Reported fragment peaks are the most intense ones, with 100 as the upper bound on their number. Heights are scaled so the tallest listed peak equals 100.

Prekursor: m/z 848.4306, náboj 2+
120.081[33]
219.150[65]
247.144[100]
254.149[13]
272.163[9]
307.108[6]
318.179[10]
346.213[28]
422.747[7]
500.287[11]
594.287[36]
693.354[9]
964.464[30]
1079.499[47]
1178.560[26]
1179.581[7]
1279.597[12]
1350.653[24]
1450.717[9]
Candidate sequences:
1) VFVATVDGVDVFEGNK, 99%
Modifications: none
Formula: C77H118N18O25
Monoisotopic mass: 1694.8516 Da
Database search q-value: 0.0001
Observed mass: 1694.847 Da
Stretches of unproven order: V1-F2, G8-D10, F12-E13, G14-K16
Matched peaks:
| m/z | ion |
|---|---|
| 318.18 | y3 |
| 594.29 | y5 |
| 693.35 | y6 |
| 964.46 | y9 |
| 1079.50 | y10 |
| 1178.56 | y11 |
| 1279.60 | y12 |
| 1350.65 | y13 |
| 247.14 | b2 |
| 346.21 | b3 |
| 500.29 | b5-H2O |
| 219.15 | a2 |
| 120.08 | Imm-F |

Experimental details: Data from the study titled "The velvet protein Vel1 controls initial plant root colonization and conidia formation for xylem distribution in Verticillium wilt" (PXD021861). The specimen is from Verticillium dahliae JR2. The study characterises the four velvet proteins of the plant-pathogenic fungus Verticillium dahliae (Vel1, Vel2, Vel3, Vos1) in development, secondary metabolism and tomato infection. For the proteomics part, GFP-tagged velvet proteins were affinity-purified from vegetative mycelium with GFP-Trap beads and compared with free GFP and wild-type controls to find interaction partners. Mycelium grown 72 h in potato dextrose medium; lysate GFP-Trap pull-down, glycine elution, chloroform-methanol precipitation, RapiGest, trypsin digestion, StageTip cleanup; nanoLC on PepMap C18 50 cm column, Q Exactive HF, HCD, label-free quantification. Recorded for this sample: strain: JR2; material: mycelium; medium: potato dextrose medium; time: 72 h growth; extract: GFP-Trap affinity pull-down. Protein digestion was performed with trypsin. The instrument used was Q Exactive HF. Processing: isotope clusters collapsed and converted to charge 1; other peaks left as measured.